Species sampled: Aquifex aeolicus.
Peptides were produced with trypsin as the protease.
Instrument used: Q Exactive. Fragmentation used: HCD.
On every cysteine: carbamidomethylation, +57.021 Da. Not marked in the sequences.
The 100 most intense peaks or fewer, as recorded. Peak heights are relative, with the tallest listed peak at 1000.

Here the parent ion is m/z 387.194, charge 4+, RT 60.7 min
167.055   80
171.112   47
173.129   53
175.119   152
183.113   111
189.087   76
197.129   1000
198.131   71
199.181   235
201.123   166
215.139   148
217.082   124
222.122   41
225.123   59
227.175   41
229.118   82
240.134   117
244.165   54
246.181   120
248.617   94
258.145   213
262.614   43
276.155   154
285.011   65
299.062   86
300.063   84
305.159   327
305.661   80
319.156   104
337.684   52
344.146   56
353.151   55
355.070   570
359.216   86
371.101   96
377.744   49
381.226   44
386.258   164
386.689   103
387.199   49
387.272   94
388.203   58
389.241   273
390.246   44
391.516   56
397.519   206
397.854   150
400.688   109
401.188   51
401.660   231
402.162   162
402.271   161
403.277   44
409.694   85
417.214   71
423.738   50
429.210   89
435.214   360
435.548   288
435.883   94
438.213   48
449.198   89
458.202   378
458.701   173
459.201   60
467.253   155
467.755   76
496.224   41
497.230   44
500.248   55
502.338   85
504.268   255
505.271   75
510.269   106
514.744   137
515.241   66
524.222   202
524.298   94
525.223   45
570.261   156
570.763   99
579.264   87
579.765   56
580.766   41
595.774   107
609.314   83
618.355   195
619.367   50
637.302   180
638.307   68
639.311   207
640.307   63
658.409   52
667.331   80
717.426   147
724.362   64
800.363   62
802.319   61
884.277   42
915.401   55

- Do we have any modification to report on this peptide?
  No, none to report.

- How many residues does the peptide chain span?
  Residues: 12.

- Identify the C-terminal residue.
  Lysine (K).

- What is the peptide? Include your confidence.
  {"EILDRDHYDLEK": "99%"}

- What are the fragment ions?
  276.16 y2; 389.24 y3; 504.27 y4; 667.33 y5; 595.77 y9^2; 397.52 y9^3; 435.21 y10^3; 579.26 b9^2; 258.15 y2-H2O; 225.12 b2-H2O; 724.36 b6-H2O; 570.26 b9-H2O^2; 215.14 a2; 500.25 internal-LDRD; 524.22 internal-DRDH; 390.25 y3 M+1; 397.85 y9^3 M+1; 435.55 y10^3 M+1; 435.88 y10^3 M+2; 505.27 y4 M+1; 525.22 internal-DRDH M+1; 570.76 b9-H2O^2 M+1; 579.77 b9^2 M+1

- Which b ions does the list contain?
  b9.

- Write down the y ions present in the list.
  y2, y3, y4, y5, y9 and y10.